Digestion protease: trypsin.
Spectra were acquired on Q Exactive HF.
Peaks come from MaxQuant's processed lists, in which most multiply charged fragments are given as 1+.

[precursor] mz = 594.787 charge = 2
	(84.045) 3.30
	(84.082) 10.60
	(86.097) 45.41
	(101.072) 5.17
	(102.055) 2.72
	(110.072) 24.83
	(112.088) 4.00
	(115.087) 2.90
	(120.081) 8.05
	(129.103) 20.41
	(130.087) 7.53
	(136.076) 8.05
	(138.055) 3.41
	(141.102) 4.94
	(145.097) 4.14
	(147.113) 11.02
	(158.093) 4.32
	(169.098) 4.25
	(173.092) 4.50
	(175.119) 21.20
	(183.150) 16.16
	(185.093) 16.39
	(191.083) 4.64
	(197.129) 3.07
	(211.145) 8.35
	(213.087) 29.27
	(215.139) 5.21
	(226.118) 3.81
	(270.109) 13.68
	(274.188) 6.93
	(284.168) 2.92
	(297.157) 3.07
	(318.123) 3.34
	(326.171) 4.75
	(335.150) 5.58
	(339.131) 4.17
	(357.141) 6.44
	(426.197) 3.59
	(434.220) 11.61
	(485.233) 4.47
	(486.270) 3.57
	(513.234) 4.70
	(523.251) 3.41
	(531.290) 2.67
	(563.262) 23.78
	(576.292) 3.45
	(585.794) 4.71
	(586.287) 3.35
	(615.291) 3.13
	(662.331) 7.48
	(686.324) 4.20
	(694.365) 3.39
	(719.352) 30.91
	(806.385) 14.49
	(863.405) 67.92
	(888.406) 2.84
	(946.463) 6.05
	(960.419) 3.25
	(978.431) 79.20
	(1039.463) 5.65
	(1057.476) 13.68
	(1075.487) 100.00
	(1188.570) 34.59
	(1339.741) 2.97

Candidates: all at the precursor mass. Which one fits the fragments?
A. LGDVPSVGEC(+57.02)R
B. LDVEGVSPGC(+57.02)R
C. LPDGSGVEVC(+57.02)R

The peptide is LPDGSGVEVC(+57.02)R (C).

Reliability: confident
Ions assigned: y1 (175.119); y2 (335.150); y3 (434.220); y4 (563.262); y5 (662.331); y6 (719.352); y7 (806.385); y8 (863.405); y9 (978.431); y10 (1075.487); b2 (211.145); b3 (326.171); y1-NH3 (158.093); y2-NH3 (318.123); y9-H2O (960.419); y10-H2O (1057.476); a2 (183.150); precursor (1188.570); int(PD-CO) (185.093); int(PD) (213.087); int(PDG) (270.109); int(PDGS) (357.141); int(PDGSGV) (513.234); Imm-E-H2O (84.045); Imm-L/I (86.097); Imm-E (102.055); Imm-R-NH3 (112.088)